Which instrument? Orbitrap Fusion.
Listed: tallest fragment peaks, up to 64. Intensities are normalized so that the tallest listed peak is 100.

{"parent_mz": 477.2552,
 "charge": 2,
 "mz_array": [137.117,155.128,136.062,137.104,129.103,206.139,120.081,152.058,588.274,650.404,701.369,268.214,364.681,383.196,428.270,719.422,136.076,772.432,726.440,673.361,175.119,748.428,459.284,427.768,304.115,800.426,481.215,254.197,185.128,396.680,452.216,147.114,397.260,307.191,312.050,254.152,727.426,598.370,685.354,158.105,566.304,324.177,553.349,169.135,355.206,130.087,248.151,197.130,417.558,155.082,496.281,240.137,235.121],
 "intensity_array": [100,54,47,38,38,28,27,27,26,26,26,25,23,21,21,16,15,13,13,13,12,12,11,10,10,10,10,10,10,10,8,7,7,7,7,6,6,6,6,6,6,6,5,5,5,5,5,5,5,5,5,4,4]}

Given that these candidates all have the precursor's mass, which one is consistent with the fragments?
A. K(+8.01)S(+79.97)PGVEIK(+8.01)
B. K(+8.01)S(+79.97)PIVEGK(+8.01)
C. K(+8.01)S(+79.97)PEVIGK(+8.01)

A. Matched b and y ions per candidate: 6 for A, 4 for B and 4 for C.

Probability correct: 99%
Peak identities: 137.117 is y1-H2O, 155.128 is y1, 206.139 is b2-H3PO4, 254.152 is int(PGV), 268.214 is y2, 304.115 is b2, 383.196 is int(PGVE), 397.260 is y3, 428.270 is precursor-H3PO4 2+, 459.284 is b5-H3PO4, 496.281 is int(PGVEI), 553.349 is y5, 650.404 is y6, 719.422 is y7-H3PO4